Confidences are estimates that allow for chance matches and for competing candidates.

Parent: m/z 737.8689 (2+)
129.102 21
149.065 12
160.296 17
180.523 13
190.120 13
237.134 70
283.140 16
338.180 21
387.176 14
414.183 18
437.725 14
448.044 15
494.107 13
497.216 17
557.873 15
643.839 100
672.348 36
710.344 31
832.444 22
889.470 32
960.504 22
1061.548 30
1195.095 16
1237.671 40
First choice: MGPGATAGGAEKSNVK, 90%
Modified residues: none; Calculated mass: 1473.7246 Da; Backbone bonds with an ion: 6 of 15; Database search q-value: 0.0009; Neutral mass: 1473.723 Da
Matched peaks: {"y1-H2O": 129.102, "internal GPGA": 283.140, "b5": 414.183, "b6-H2O": 497.216, "y14(2+)": 643.839, "y15(2+)": 672.348, "y8": 832.444, "y9": 889.470, "y10": 960.504, "y11": 1061.548}

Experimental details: Organisms in this study: Homo sapiens and Mus musculus. Proteolytic enzyme: trypsin. The peptides were measured on Q Exactive.